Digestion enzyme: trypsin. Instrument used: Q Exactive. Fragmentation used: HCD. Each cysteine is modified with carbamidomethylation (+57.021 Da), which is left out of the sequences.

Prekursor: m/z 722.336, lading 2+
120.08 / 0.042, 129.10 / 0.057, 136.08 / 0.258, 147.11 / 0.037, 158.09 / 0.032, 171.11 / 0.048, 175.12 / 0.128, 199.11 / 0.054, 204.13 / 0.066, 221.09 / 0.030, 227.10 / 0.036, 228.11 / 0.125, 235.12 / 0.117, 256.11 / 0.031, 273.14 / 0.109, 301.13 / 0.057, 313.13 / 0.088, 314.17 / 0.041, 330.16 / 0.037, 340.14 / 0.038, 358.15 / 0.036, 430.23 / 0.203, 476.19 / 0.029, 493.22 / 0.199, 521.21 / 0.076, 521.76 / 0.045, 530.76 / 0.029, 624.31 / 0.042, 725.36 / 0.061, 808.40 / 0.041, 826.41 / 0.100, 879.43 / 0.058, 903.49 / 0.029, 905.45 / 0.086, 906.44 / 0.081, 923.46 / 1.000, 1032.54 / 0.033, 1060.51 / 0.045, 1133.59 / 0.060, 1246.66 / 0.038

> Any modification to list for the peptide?
The answer is no.

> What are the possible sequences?
YGYHPTTSQSFR
ID confidence: confident
Other possibilities: nothing close

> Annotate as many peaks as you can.
175.12 is y1+, 624.31 is y5+, 725.36 is y6+, 826.41 is y7+, 923.46 is y8+, 1060.51 is y9+, 530.76 is y9++, 221.09 is b2+, 521.21 is b4+, 158.09 is y1-NH3+, 808.40 is y7-H2O+, 905.45 is y8-H2O+, 906.44 is y8-NH3+, 521.76 is y9-H2O++, 493.22 is a4+, 171.11 is internal-PT-CO, 199.11 is internal-PT, 235.12 is internal-HP, 273.14 is internal-YH-CO, 301.13 is internal-YH, 358.15 is internal-GYH, 120.08 is imm(F), 136.08 is imm(Y)

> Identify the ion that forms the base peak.
What appears at m/z 923.46 is y8+, namely the last 8 residues (PTTSQSFR), charge 1+.

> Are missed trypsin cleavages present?
Missed sites: 0.